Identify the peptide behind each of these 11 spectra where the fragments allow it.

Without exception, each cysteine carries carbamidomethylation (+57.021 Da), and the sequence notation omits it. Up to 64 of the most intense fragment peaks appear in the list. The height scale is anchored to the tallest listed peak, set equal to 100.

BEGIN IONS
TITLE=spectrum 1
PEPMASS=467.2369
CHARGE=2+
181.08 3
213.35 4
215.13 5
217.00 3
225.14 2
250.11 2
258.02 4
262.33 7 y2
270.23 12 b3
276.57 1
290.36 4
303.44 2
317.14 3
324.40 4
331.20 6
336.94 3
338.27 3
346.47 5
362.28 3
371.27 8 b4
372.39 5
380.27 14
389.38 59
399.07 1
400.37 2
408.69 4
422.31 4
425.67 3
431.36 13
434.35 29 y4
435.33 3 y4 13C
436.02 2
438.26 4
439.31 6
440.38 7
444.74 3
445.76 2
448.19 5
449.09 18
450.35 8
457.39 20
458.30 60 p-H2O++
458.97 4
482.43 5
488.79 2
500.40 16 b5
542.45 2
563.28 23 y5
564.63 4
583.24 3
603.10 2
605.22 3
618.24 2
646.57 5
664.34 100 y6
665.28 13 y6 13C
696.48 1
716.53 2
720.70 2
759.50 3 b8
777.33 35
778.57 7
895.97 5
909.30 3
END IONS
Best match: LGVTEDGSR
Probability correct: 65%
Alternative assignments: another sequence or form (prob. 35%)

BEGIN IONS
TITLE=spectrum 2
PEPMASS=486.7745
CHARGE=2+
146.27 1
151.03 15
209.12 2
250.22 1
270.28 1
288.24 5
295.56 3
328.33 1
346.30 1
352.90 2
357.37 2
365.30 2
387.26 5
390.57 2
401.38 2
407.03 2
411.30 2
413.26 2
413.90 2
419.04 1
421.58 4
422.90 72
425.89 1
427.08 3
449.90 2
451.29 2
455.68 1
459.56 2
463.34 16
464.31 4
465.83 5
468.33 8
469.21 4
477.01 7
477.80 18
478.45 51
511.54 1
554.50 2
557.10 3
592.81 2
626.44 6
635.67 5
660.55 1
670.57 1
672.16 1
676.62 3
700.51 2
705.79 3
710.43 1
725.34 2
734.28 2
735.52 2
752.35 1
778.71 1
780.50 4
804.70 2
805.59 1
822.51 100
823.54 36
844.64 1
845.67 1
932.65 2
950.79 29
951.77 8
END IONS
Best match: no confident match

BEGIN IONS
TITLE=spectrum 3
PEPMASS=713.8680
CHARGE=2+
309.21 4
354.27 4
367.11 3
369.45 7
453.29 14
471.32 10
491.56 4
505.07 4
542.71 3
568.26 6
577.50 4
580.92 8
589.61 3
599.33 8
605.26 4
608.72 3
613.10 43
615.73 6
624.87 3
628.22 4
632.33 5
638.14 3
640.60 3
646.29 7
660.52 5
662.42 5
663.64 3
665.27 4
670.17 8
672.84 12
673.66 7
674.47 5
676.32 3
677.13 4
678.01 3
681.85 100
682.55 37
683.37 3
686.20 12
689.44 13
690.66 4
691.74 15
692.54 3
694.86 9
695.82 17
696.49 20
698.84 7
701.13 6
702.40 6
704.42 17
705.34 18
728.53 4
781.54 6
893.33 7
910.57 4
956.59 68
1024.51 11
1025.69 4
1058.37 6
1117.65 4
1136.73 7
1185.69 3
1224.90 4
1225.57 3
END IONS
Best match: no reliable match

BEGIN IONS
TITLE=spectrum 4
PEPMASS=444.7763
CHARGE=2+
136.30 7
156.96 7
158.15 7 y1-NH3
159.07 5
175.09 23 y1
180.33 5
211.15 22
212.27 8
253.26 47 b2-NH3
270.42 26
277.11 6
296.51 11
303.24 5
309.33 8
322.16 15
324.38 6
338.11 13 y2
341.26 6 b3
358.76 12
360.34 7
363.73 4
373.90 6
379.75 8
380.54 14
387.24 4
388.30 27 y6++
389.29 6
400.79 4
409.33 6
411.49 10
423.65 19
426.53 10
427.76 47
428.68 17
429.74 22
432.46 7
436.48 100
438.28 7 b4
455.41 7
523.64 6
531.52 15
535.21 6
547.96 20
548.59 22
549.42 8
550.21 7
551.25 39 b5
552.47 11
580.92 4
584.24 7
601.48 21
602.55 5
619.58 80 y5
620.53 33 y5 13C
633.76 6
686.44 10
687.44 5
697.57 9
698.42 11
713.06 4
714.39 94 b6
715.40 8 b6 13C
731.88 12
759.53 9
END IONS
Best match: LRAPLYR
Probability correct: 90%
Alternative assignments: none
Molecular formula: C41H69N13O9 | Taxon: Serendipita vermifera

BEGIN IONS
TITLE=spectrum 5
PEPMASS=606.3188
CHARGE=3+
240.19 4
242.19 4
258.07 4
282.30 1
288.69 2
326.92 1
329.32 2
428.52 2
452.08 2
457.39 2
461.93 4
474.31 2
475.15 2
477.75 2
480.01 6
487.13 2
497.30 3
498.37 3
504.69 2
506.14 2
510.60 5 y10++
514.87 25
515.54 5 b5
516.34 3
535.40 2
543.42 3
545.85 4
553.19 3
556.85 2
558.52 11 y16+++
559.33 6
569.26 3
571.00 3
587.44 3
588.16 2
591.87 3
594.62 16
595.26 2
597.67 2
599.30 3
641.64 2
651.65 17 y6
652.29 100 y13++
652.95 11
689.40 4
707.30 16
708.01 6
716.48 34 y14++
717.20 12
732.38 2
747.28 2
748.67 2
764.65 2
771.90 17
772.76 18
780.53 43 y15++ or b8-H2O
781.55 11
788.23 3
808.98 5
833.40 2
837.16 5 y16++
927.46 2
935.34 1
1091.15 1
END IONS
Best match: GSIQEPDAVGIVGPHGQR
Probability correct: 95%
Alternative assignments: none
Molecular formula: C77H125N25O26 | Taxon: Serendipita vermifera

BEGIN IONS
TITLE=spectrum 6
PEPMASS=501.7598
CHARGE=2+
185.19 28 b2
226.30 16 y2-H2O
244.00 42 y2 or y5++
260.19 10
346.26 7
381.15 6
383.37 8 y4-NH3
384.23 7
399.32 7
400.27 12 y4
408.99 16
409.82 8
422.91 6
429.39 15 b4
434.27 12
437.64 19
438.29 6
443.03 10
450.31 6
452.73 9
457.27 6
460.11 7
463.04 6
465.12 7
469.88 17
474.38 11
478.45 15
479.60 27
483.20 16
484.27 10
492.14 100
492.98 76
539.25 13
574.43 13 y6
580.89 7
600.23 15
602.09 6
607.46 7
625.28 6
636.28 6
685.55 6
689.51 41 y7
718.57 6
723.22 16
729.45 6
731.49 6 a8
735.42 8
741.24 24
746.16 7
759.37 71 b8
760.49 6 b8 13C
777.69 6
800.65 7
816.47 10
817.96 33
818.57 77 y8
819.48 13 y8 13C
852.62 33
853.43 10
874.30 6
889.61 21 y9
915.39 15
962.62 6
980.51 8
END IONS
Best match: LAEDSSGVPK
Probability correct: 90%
Alternative assignments: none
Molecular formula: C42H71N11O17 | Taxon: Serendipita vermifera

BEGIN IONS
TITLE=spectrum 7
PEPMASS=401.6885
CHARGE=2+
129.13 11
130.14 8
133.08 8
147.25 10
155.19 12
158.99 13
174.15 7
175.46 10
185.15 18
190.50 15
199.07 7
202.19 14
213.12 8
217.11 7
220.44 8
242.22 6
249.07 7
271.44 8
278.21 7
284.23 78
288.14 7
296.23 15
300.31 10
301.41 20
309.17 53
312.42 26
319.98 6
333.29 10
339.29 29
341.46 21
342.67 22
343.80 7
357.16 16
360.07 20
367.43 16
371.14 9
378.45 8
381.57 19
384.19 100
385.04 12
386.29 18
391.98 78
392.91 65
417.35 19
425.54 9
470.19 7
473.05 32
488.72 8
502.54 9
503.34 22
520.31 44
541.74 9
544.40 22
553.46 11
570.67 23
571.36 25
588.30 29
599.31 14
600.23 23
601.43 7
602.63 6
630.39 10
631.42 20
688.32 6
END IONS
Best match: unassigned

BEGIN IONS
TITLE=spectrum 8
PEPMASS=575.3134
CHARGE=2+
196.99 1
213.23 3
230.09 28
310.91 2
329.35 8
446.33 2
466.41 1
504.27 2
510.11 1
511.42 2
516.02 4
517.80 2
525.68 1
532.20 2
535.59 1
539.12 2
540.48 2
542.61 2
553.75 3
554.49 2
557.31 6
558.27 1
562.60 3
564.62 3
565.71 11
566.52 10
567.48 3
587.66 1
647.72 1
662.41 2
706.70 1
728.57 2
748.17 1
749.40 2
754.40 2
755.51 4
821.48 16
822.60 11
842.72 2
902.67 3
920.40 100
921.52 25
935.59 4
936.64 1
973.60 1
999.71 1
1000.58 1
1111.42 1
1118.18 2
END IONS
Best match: unknown

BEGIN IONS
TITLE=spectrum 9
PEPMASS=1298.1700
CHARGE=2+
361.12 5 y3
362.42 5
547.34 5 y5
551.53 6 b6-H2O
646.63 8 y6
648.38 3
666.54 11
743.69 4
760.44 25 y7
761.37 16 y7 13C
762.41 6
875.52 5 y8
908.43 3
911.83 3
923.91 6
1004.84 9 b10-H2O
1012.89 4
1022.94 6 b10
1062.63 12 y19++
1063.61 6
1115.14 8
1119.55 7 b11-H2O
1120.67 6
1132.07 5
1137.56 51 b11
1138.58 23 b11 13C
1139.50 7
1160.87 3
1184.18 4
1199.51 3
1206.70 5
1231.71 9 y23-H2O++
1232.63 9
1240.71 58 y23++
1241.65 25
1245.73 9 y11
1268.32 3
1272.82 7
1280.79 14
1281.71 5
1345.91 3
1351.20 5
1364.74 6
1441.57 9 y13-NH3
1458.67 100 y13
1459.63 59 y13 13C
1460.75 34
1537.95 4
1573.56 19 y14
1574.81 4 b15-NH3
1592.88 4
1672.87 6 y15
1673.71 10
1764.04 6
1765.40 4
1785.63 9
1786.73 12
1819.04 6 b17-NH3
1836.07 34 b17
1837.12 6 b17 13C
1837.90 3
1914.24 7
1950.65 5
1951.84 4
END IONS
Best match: DGLSVPLKLVDNVLQEDNVADGER
Probability correct: 98%
Alternative assignments: none
Molecular formula: C110H183N31O41 | Taxon: Serendipita vermifera

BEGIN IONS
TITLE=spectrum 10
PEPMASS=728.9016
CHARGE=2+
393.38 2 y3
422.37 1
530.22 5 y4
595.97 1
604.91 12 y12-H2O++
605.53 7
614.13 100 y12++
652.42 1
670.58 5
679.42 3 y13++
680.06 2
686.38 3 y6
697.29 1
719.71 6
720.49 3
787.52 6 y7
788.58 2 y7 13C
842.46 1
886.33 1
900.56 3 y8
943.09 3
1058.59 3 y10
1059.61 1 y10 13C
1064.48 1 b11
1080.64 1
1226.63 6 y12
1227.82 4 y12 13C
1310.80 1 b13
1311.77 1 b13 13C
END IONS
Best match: VMPAGTLTGVHFVK
Probability correct: 99%
Alternative assignments: none
Molecular formula: C67H109N17O17S | Taxon: Serendipita vermifera

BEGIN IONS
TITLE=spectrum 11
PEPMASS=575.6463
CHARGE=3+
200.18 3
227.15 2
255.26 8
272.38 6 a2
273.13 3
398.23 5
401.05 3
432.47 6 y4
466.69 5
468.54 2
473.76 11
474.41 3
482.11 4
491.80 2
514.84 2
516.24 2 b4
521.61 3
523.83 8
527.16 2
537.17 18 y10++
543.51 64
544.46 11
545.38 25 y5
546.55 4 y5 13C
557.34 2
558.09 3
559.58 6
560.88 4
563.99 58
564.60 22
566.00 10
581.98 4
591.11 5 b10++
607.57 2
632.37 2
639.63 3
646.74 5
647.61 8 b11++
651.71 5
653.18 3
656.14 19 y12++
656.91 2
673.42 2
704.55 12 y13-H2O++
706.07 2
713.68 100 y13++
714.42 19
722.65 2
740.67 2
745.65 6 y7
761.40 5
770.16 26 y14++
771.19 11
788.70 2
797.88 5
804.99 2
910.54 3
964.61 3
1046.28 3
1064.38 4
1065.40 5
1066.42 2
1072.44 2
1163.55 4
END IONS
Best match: WLDTHPTETVIVSVK
Probability correct: 99%
Alternative assignments: none
Molecular formula: C79H125N19O24 | Taxon: Serendipita vermifera

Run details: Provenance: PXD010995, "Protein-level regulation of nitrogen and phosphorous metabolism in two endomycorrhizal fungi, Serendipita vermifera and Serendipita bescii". The sample comes from Serendipita vermifera MAFF 305830. Proteolysis was carried out with trypsin. Fragment masses are of low resolution, good to about 0.5 m/z.